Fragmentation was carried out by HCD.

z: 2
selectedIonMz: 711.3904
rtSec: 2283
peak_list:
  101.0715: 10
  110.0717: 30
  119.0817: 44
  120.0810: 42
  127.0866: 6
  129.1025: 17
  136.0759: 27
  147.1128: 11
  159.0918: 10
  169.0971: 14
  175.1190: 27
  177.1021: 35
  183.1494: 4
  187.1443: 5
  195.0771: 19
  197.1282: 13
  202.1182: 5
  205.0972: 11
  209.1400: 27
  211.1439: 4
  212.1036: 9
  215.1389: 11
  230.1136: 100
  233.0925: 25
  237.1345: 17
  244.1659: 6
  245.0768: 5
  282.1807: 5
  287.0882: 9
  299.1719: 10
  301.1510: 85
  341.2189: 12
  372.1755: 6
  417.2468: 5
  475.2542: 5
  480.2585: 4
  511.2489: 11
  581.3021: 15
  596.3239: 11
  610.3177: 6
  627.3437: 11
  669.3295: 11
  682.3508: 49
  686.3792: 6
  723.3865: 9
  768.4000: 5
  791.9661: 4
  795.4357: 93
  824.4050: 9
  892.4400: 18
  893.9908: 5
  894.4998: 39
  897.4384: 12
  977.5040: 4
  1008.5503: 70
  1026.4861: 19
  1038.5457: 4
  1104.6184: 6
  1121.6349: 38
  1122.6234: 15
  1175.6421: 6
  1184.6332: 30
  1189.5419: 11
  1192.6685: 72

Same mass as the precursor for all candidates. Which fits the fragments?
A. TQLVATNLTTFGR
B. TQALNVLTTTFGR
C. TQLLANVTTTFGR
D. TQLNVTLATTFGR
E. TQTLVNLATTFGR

B, namely TQALNVLTTTFGR. Matched fragment ions of the b and y series: 5 for A, 12 for B, 6 for C, 5 for D and 5 for E.

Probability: 99%
Interpreted peaks:
imm. Q 101.0715
imm. F 120.0810
y1 175.1190
int(FG-CO) 177.1021
int(LT-CO) 187.1443
int(LT-H2O) 197.1282
a2 202.1182
int(FG) 205.0972
b2-H2O 212.1036
int(LT) 215.1389
b2 230.1136
int(ALN) 299.1719
b3 301.1510
y4 480.2585
b5-NH3 511.2489
y5 581.3021
b6-NH3 610.3177
b6 627.3437
y6 682.3508
y7 795.4357
y8 894.4998
y9 1008.5503
y10-NH3 1104.6184
y10 1121.6349
y11-NH3 1175.6421
y11 1192.6685